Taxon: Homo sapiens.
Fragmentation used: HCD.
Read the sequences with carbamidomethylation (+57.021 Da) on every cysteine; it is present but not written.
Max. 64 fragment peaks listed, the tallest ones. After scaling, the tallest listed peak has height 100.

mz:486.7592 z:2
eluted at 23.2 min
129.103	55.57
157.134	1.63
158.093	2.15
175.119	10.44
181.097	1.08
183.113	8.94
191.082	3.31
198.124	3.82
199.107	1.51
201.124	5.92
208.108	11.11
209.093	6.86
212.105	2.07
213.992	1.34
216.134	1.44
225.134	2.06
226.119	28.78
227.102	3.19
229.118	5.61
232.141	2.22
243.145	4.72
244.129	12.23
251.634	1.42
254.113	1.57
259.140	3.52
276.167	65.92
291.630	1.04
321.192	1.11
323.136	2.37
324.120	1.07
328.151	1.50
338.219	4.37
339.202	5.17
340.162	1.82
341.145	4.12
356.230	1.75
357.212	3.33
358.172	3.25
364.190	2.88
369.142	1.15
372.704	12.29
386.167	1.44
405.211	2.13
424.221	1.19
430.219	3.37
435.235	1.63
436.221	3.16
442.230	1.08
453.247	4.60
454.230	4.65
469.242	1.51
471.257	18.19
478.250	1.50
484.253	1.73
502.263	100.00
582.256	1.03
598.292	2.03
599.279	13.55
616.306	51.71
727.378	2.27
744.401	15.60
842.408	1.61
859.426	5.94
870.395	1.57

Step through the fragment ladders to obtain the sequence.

Taking the precursor at m/z 486.7592 with its charge of 2+, we get a neutral mass of 971.504 Da.

y series, C-terminal residue first, counted from water plus a proton (19.018):
y1 175.119: +156.101 = R
y2 276.167: +101.048 = T
y3 405.211: +129.044 = E
y4 502.263: +97.052 = P
y5 616.306: +114.043 = N
y6 744.401: +128.095 = K
y7 859.426: +115.025 = D
What remains between the final y ion and the whole peptide (MH+)? 113.09 = L/I

The b ladder begins at 1.007 (a proton) and is read from the N-terminus:
b2 229.118: +228.111 = a gap that fits D + L/I, or E + V, or M + P (order open)
b3 357.212: +128.094 = K
b4 471.257: +114.045 = N

Matched peptide: LDKNPETR. Calculated mass: 971.504 Da. Caveat: nothing in these steps tells L from I.

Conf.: 0.99
Peak assignments:
- y1-NH3+, 158.093
- y1+, 175.119
- internal PE-CO, 199.107
- a2+, 201.124
- internal PE-H2O, 209.093
- internal NP, 212.105
- internal DK-CO, 216.134
- internal PE, 227.102
- b2+, 229.118
- internal KN, 243.145
- internal DK, 244.129
- y4++, 251.634
- y2-NH3+, 259.140
- y2+, 276.167
- internal NPE-H2O, 323.136
- internal PET, 328.151
- b3-H2O+, 339.202
- internal NPE, 341.145
- b3+, 357.212
- internal DKN, 358.172
- y6-NH3++, 364.190
- y6++, 372.704
- y3+, 405.211
- y7++, 430.219
- b4-H2O+, 453.247
- b4-NH3+, 454.230
- internal KNPE, 469.242
- b4+, 471.257
- precursor-NH3++, 478.250
- y4-H2O+, 484.253
- y4+, 502.263
- y5-H2O+, 598.292
- y5-NH3+, 599.279
- y5+, 616.306
- y6-NH3+, 727.378
- y6+, 744.401
- y7-NH3+, 842.408
- y7+, 859.426